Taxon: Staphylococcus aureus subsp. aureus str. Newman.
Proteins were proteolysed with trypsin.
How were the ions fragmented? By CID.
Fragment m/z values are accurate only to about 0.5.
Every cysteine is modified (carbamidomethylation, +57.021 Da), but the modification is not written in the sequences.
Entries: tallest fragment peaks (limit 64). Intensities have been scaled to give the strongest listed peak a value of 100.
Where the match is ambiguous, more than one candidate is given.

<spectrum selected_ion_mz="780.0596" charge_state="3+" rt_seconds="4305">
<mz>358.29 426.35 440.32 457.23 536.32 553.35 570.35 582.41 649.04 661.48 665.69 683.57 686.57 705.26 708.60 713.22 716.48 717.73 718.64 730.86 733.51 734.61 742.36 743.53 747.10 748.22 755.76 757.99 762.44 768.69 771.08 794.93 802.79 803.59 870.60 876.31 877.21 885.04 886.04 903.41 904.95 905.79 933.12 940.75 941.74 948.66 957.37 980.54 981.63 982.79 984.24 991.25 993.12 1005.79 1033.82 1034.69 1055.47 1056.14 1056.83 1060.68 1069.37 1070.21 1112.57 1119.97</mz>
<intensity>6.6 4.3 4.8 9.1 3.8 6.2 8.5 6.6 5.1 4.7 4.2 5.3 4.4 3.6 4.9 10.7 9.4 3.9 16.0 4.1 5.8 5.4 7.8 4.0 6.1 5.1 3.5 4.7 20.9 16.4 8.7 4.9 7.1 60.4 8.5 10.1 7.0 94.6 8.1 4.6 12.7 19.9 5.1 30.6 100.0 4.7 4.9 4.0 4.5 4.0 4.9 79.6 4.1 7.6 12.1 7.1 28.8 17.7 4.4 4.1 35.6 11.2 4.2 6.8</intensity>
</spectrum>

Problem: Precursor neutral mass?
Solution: Mass (neutral) 2337.157 Da, computed as (m/z − 1.00728) × 3.

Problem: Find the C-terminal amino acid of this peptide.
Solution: Residue: lysine (K).

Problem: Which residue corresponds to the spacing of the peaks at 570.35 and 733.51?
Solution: A gap of 163.16 fits tyrosine (Y), residue mass 163.06.

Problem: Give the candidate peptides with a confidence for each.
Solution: NNEVLYGINK(+8)EGEQCGVASLK(+8)
Probability: 0.99

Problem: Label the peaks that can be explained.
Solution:
y4: 426.35
y6 +GV: 582.41
y8 +QC: 870.60
y13^2: 718.64
y15^2 +GI: 803.59
y16^2 +Y: 885.04
y17^2 +L: 941.74
y18^2 +V: 991.25
y19^2 +E: 1055.47
y20^2 +N: 1112.57
b3 +NNE: 358.29
b4 +V: 457.23
b5 +L: 570.35
b6 +Y: 733.51
b8 +GI: 903.41
b6-NH3: 716.48
a7: 762.44

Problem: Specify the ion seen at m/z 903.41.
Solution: m/z 903.41 is labelled b8, which refers to the first 8 residues (NNEVLYGI), charge 1+.

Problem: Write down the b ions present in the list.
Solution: b3, b4, b5, b6 and b8.

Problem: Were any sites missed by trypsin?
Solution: No site was missed.